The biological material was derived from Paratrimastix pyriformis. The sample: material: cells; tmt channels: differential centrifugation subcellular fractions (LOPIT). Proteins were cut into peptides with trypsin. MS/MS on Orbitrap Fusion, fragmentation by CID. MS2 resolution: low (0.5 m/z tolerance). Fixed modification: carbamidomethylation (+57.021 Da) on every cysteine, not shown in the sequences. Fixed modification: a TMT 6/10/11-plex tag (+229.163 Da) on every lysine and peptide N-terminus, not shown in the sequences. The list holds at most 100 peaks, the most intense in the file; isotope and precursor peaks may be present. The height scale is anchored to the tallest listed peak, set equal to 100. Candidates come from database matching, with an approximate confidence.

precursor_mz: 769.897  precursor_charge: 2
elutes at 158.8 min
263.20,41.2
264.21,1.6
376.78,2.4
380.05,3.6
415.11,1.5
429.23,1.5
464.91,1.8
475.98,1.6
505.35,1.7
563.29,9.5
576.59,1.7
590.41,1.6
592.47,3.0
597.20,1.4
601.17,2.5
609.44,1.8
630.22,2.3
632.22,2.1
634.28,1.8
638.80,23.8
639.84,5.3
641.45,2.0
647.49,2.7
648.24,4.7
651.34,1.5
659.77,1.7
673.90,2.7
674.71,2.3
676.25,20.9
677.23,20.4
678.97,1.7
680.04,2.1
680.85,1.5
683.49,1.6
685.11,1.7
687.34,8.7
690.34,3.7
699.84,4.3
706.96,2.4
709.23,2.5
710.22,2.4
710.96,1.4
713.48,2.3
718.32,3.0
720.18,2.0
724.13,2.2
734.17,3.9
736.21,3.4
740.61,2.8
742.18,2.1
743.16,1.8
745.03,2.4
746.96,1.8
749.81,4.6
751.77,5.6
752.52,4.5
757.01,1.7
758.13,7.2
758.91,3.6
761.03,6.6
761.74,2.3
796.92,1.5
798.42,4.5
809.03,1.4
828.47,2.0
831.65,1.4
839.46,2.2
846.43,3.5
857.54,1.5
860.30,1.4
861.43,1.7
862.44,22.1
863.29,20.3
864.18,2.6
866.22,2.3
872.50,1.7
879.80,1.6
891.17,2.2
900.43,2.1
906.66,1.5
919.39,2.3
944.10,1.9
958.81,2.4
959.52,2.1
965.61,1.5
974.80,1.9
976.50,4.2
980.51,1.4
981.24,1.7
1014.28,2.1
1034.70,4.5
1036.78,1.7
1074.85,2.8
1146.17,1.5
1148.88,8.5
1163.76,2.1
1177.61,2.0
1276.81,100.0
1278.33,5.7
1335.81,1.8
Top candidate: GLYIWGDNQPF
Match probability: 99%
Mods: only the fixed ones | Chemical formula: C71[13C]4H104N15[15N]O19 | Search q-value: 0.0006 | Peptide ends: one end was not made by the enzyme
Peak assignments: 263.20 y2, 563.29 b3, 676.25 b4, 761.03 precursor-18^2, 846.43 y7-17, 862.44 b5, 919.39 b6, 959.52 y8-17, 976.50 y8, 1034.70 b7, 1148.88 b8, 1276.81 b9